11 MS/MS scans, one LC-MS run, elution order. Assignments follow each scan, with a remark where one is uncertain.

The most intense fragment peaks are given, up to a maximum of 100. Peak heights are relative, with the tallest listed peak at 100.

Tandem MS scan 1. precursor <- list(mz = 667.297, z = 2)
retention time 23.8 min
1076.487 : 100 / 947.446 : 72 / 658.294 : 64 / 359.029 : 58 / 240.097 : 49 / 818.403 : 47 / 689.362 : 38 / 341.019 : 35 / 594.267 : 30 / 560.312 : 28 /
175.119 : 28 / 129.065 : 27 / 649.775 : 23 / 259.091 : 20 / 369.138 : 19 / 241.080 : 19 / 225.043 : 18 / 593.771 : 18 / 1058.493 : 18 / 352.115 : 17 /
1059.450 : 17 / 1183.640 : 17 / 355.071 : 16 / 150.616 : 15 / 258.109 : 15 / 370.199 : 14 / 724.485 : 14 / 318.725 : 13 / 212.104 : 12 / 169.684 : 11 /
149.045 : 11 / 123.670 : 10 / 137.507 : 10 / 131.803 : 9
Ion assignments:
175.12  y1
240.10  b2-H2O
241.08  b2-NH3
258.11  b2
369.14  b3-H2O
560.31  y4
593.77  y9-H2O 2+
594.27  y9-NH3 2+
658.29  p-H2O 2+
689.36  y5
818.40  y6
947.45  y7
1076.49  y8
Proposed peptide: EQEEEEQKER
Posterior probability: 0.99
Modified residues: none
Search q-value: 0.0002
Organism: Homo sapiens

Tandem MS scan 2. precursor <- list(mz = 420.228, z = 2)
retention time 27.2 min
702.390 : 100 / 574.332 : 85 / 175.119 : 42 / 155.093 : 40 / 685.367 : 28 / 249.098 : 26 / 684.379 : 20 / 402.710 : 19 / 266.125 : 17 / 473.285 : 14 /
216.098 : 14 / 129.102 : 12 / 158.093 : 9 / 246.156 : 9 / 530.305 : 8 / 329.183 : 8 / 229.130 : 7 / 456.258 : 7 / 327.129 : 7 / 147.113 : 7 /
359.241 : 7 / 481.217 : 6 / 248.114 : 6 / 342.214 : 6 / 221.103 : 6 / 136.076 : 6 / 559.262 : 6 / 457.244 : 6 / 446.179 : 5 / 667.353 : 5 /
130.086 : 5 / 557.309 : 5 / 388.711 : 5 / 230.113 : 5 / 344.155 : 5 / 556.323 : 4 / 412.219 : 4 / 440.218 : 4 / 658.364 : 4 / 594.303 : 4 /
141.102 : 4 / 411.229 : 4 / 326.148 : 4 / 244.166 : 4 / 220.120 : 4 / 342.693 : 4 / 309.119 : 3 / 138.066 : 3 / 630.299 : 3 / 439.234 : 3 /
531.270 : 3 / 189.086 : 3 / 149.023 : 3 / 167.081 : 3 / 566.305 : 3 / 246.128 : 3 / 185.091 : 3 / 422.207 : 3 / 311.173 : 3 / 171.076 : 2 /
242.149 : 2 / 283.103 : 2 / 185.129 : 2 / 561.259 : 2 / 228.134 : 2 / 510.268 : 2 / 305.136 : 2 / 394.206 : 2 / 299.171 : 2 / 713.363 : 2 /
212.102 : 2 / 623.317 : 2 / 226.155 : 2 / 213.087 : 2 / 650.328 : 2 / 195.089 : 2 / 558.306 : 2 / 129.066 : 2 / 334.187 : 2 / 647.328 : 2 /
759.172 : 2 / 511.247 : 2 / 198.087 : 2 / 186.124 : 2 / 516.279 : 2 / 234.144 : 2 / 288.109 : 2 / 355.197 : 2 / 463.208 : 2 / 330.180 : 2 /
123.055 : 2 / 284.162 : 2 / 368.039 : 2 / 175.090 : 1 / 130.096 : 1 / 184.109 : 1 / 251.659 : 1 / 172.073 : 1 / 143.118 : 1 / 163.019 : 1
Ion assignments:
158.09  y1-NH3
175.12  y1
185.13  int(LA)
198.09  int(TN-H2O)
212.10  int(QT-H2O)
216.10  int(TN)
228.13  int(NL)
229.13  y2-NH3
230.11  int(QT)
246.16  y2
248.11  b2-H2O
249.10  b2-NH3
266.13  b2
299.17  int(NLA)
311.17  int(TNL-H2O)
326.15  int(QTN-H2O)
329.18  int(TNL)
342.21  y3-NH3
342.69  y6-H2O 2+
344.16  int(QTN)
359.24  y3
456.26  y4-NH3
457.24  int(QTNL)
463.21  b4-H2O
473.29  y4
481.22  b4
556.32  y5-H2O
557.31  y5-NH3
566.31  a5
574.33  y5
594.30  b5
647.33  b6-H2O
684.38  y6-H2O
685.37  y6-NH3
702.39  y6
Proposed peptide: HQTNLAR
Posterior probability: 0.99
Modified residues: none
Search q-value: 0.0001
Organism: Homo sapiens

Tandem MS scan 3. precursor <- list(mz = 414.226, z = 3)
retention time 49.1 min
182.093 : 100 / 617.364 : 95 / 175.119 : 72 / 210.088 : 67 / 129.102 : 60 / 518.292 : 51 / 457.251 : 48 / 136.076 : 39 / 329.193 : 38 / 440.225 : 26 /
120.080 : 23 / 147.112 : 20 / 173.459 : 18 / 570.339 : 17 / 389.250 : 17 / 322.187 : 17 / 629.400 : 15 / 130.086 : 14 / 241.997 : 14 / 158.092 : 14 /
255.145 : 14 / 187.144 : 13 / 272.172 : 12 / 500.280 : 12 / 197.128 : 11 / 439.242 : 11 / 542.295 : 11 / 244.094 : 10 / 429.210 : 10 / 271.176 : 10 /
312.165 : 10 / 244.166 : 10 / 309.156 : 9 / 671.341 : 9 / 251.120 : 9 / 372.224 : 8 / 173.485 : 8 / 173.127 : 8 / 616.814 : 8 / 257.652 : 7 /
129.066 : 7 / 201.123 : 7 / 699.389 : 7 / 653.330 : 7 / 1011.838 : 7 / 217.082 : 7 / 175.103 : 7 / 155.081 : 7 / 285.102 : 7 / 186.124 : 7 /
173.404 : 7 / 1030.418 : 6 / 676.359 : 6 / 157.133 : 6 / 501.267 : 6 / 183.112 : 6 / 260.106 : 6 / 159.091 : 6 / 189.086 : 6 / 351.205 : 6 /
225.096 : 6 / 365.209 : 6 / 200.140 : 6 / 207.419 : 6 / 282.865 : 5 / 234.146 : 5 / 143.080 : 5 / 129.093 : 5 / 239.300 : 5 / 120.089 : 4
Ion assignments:
158.09  y1-NH3
175.12  y1
186.12  b2
255.15  y2-NH3
272.17  y2
312.17  y3-NH3
329.19  y3
429.21  b4
439.24  y4-H2O
440.23  y4-NH3
457.25  y4
542.30  b5
570.34  y5
653.33  b6-H2O
671.34  b6
699.39  y6
Proposed peptide: GKQDLEIQGPR
Posterior probability: 0.99
Modified residues: none
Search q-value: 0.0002
Organism: Homo sapiens

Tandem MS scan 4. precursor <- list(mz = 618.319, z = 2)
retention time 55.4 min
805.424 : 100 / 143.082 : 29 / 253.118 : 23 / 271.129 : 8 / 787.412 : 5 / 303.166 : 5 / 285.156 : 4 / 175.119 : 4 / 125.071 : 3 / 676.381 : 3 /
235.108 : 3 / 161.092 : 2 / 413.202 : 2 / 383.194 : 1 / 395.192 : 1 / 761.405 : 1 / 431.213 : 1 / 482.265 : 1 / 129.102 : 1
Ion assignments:
175.12  y1
413.20  b4-H2O
431.21  b4
676.38  y6
787.41  y7-H2O
805.42  y7
Proposed peptide: ITDTETMVGIR
Posterior probability: 0.90
Modified residues: none
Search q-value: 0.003
Organism: Homo sapiens

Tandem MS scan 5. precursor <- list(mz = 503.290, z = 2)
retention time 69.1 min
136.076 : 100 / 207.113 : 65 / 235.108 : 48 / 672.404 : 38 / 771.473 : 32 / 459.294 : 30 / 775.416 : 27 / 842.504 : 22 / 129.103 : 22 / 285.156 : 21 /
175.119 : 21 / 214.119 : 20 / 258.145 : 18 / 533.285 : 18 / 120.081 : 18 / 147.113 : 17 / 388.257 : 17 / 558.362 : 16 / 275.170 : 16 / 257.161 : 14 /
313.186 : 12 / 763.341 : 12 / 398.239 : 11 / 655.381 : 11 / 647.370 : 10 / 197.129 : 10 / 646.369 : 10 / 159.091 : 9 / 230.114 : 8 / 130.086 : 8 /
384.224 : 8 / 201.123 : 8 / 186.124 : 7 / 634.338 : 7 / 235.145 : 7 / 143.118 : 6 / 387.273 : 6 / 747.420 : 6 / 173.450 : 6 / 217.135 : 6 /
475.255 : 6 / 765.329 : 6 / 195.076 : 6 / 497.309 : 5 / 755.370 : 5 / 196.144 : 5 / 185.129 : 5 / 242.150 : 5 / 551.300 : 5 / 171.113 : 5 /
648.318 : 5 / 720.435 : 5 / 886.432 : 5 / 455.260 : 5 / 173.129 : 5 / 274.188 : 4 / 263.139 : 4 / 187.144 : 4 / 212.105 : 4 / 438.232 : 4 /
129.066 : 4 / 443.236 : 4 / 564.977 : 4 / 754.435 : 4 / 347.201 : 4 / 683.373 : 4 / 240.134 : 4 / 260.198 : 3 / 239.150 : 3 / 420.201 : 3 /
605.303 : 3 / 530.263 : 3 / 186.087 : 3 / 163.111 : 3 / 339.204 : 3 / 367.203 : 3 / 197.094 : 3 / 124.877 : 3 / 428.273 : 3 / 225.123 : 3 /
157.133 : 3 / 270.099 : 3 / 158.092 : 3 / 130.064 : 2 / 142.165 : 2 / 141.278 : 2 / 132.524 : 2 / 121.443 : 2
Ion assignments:
129.10  y1-H2O
130.09  y1-NH3
136.08  imm(Y)
143.12  int(AV-CO)
147.11  y1
157.13  int(AL-CO)
171.11  int(AV)
185.13  int(AL)
186.12  int(VN-CO)
207.11  a2
214.12  int(VN)
235.11  b2
242.15  int(LQ)
257.16  y2-H2O
258.15  y2-NH3
275.17  y2
285.16  int(AVN)
313.19  int(VNV)
384.22  int(AVNV)
388.26  y3
398.24  int(NVAL)
459.29  y4
530.26  b5-NH3
558.36  y5
655.38  y6-NH3
672.40  y6
771.47  y7
842.50  y8
Proposed peptide: YAVNVALQK
Posterior probability: 0.99
Modified residues: none
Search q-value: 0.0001
Organism: Homo sapiens

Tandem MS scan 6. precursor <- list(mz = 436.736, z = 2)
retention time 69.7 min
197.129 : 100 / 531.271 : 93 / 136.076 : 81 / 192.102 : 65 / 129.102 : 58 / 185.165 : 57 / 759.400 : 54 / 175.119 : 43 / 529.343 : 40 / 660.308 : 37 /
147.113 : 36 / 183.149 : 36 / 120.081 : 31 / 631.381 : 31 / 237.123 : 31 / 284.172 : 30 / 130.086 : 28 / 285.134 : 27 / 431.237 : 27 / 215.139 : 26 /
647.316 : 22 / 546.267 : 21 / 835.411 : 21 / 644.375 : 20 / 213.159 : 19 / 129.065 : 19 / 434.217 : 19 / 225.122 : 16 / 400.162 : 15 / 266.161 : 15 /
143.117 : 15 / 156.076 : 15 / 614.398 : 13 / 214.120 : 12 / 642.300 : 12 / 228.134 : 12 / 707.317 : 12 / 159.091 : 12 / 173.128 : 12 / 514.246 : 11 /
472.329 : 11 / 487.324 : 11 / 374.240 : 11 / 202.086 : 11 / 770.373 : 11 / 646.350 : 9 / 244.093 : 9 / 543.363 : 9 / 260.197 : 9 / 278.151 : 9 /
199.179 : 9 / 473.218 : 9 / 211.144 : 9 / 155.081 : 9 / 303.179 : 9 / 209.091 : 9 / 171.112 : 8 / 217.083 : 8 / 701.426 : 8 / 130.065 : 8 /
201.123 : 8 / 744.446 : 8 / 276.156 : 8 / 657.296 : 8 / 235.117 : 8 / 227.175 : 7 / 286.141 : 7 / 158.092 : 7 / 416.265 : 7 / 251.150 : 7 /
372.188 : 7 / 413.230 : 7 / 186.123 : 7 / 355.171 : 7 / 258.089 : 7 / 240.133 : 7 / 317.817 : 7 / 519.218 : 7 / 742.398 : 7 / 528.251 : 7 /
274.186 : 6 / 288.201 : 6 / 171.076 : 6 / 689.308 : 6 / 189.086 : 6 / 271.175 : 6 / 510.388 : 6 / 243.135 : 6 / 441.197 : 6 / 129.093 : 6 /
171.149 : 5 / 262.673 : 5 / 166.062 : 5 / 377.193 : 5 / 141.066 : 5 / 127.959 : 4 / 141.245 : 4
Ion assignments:
158.09  y1-NH3
175.12  y1
185.17  a2
213.16  b2
303.18  y3
434.22  y4
514.25  y5-NH3
531.27  y5
642.30  y6-H2O
660.31  y6
Proposed peptide: LVEPMAGR
Posterior probability: 0.98
Modified residues: none
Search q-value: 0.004
Organism: Homo sapiens

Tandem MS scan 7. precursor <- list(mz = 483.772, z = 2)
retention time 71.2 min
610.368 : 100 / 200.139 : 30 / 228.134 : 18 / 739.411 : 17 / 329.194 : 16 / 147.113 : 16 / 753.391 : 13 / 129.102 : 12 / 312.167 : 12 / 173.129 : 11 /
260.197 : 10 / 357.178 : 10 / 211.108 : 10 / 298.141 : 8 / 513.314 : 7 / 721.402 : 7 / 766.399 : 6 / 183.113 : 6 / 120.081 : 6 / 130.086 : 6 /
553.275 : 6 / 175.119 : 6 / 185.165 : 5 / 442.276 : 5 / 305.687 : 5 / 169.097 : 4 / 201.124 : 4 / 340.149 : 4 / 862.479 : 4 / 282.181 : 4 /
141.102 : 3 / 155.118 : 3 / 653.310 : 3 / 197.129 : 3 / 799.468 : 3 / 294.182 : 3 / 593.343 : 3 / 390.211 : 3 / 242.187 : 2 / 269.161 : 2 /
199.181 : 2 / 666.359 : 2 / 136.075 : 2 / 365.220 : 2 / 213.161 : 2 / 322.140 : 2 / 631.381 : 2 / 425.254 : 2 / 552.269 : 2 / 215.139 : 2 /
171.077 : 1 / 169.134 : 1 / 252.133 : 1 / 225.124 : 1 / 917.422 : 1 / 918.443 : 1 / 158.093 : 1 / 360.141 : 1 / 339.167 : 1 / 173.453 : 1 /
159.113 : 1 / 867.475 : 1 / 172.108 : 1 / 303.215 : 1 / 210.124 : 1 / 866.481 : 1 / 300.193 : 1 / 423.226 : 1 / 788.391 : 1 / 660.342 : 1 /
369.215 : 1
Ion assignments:
141.10  int(PA-CO)
158.09  y1-NH3
169.10  int(PA)
175.12  y1
200.14  a2
210.12  b2-H2O
211.11  b2-NH3
228.13  b2
282.18  int(PAL)
298.14  int(EPA)
305.69  y6 2+
312.17  y3-NH3
329.19  y3
339.17  b3-H2O
340.15  b3-NH3
357.18  b3
425.25  y4-NH3
442.28  y4
513.31  y5
593.34  y6-NH3
610.37  y6
721.40  y7-H2O
739.41  y7
Proposed peptide: NLEPALPGR
Posterior probability: 0.99
Modified residues: none
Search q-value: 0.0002
Organism: Homo sapiens

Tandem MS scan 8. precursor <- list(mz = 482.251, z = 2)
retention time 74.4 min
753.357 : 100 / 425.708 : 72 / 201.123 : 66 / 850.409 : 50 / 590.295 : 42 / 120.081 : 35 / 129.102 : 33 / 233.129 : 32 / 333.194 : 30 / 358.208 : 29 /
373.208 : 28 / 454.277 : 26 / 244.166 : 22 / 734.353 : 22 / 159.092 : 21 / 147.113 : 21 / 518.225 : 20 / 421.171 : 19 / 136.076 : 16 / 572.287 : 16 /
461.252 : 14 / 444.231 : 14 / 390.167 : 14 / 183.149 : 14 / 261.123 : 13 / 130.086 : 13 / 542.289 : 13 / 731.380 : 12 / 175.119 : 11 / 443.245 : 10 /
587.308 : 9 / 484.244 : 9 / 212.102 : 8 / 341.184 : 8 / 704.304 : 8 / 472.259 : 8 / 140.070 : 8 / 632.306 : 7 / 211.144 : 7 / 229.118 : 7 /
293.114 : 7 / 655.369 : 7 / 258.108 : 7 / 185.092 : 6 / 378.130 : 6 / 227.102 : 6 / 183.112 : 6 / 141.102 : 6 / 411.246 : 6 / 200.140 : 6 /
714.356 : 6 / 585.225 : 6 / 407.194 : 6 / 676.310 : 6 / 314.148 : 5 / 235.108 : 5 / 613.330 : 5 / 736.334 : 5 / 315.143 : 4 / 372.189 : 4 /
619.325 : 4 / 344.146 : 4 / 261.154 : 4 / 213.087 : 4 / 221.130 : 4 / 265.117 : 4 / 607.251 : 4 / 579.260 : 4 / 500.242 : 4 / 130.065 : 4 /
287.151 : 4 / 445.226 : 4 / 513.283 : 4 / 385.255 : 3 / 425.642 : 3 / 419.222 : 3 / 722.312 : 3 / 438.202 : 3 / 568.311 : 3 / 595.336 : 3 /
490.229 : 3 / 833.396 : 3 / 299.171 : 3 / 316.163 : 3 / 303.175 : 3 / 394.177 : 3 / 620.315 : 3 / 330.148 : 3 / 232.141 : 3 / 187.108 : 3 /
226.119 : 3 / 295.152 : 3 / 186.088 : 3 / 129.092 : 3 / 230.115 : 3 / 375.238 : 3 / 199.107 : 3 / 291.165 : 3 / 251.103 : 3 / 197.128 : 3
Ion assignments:
129.10  y1-H2O
130.09  y1-NH3
136.08  imm(Y)
147.11  y1
159.09  imm(W)
183.15  a2
211.14  b2
316.16  y2-NH3
333.19  y2
390.17  int(PYE)
421.17  int(YEQ)
425.71  y6 2+
461.25  y3
518.23  int(PYEQ)
572.29  y4-H2O
590.30  y4
607.25  int(YEQW)
704.30  int(PYEQW)
736.33  y5-NH3
753.36  y5
850.41  y6
Proposed peptide: LPYEQWK
Posterior probability: 0.99
Modified residues: none
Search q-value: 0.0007
Organism: Homo sapiens

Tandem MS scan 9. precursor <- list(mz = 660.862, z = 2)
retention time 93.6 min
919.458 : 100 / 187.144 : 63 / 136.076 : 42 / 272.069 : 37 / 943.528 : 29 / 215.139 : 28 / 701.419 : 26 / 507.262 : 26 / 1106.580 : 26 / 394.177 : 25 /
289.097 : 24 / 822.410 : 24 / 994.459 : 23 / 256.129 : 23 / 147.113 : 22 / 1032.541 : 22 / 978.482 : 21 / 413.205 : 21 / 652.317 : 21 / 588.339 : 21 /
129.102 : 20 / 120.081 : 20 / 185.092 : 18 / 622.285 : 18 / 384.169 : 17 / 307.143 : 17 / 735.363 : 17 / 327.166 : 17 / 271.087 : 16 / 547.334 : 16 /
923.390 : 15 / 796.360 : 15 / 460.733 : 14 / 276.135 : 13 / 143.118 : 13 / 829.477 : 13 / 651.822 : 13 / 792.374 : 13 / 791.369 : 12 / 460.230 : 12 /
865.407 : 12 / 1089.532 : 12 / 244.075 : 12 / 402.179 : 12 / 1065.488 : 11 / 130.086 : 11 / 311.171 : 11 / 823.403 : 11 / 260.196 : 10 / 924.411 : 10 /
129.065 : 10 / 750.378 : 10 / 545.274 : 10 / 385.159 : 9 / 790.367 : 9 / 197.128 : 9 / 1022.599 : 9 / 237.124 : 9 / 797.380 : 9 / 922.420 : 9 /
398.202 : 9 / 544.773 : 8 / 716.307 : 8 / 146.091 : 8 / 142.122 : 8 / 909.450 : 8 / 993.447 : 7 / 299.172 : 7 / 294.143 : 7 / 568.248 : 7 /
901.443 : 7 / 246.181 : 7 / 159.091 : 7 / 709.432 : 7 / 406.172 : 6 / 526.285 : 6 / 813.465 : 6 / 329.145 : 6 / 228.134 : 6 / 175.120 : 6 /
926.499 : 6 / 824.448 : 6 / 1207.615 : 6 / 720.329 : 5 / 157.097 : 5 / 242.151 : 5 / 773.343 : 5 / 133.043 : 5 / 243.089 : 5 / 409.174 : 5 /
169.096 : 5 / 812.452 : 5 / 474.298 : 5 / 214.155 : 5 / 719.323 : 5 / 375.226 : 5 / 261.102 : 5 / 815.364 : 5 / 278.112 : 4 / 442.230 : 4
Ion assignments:
129.10  y1-H2O
130.09  y1-NH3
136.08  imm(Y)
147.11  y1
187.14  a2
197.13  b2-H2O
215.14  b2
260.20  y2
329.15  int(NDV)
406.17  int(YNQ)
442.23  int(INDV)
474.30  y4
545.27  y9-NH3 2+
588.34  y5
701.42  y6
812.45  y7-NH3
829.48  y7
926.50  y8-NH3
943.53  y8
1106.58  y9
1207.62  y10
Proposed peptide: LTYNQINDVIK
Posterior probability: 0.99
Modified residues: none
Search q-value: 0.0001
Organism: Homo sapiens
Another precursor seems to contribute: QC[+57.0215]LPSLDLSC[+57.0215]K, 2+, precursor 660.82. Ions: b2 289.10, y2 307.14, y3 394.18, b3 402.18, y4 507.26, y5 622.29, y8 919.46, y9 1032.54

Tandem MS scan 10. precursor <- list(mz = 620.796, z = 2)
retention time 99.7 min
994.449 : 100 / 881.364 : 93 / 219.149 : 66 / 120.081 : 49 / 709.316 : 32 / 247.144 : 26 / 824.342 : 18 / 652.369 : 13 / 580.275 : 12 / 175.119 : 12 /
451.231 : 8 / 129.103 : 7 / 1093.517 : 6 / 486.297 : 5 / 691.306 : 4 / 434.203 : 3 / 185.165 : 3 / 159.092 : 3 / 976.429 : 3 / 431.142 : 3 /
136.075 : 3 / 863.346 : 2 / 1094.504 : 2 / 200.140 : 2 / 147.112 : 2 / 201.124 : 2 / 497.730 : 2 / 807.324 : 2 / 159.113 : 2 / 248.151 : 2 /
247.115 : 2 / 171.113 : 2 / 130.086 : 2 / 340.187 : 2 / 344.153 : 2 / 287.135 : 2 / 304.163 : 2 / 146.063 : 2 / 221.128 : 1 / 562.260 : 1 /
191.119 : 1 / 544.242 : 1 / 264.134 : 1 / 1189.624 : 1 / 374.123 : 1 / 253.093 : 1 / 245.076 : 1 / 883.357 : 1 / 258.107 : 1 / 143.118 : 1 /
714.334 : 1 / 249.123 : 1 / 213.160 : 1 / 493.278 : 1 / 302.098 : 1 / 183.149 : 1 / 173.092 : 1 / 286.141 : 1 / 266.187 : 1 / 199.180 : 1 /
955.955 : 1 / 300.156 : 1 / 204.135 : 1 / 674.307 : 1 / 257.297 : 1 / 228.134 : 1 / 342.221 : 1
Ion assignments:
120.08  imm(F)
143.12  int(IG-CO)
171.11  int(IG)
175.12  y1
185.17  int(VI-CO)
213.16  int(VI)
219.15  a2
245.08  int(DE)
247.14  b2
286.14  int(IGD)
287.14  y2-NH3
302.10  int(GDE)
304.16  y2
342.22  b3-H2O
374.12  int(DEE)
431.14  int(GDEE)
434.20  y3-NH3
451.23  y3
497.73  y8 2+
562.26  y4-H2O
580.28  y4
691.31  y5-H2O
709.32  y5
807.32  y6-NH3
824.34  y6
863.35  y7-H2O
881.36  y7
976.43  y8-H2O
994.45  y8
1093.52  y9
Proposed peptide: FVIGDEEFER
Posterior probability: 0.99
Modified residues: none
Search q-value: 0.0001
Organism: Homo sapiens

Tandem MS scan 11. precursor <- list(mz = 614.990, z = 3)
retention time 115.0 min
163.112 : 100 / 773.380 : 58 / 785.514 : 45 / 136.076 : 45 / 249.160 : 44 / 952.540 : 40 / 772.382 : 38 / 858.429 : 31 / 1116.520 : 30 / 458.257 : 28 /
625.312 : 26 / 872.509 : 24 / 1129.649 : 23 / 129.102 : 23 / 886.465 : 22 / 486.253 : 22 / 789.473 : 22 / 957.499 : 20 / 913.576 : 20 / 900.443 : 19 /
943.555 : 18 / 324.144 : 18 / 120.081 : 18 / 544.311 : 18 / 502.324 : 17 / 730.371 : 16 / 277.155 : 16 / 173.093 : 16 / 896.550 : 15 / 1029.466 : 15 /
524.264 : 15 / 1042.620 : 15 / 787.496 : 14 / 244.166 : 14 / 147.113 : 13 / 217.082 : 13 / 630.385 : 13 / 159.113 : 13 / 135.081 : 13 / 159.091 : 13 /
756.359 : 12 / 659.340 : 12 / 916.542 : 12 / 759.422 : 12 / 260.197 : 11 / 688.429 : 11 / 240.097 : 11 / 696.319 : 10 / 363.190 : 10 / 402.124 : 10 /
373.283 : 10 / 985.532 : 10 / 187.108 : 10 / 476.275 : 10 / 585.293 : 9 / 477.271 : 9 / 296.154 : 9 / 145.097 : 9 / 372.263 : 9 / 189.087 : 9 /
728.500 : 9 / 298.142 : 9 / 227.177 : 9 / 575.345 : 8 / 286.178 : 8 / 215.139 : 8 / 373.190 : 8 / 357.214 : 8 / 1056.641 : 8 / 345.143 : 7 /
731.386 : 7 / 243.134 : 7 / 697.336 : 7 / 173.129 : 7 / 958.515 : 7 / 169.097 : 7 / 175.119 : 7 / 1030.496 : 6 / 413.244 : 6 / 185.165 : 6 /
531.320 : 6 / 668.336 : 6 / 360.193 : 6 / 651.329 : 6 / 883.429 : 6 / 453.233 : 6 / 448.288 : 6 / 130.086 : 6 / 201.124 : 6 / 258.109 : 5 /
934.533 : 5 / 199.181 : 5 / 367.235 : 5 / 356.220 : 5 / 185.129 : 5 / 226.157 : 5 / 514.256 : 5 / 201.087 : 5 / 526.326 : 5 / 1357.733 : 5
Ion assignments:
173.13  a2
175.12  y1
201.12  b2
772.38  y16 2+
886.47  b8
957.50  b9
Proposed peptide: ISVSLQEEASGGSLAAPAR
Posterior probability: 0.50
Other candidates: other - 0.50

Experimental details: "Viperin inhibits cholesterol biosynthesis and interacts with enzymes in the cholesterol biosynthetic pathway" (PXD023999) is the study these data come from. The sample material stems from Homo sapiens. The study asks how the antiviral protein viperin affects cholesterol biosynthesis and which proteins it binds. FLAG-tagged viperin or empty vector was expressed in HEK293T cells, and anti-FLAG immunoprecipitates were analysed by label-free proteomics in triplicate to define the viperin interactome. HEK293T lysates immunoprecipitated with anti-FLAG M2 magnetic beads; on-bead reduction, chloroacetamide alkylation and trypsin digestion; C18 desalting; nano-LC on a 50 cm PepMap C18 column over 180 min; Orbitrap Fusion, data-dependent CID, Top speed. Sample details: strain: HEK293T; material: cells; genotype: 3x-FLAG-viperin overexpression; treatment: anti-FLAG pull-down; extract: anti-FLAG immunoprecipitation. Digested with trypsin. Measured on Orbitrap Fusion (HCD).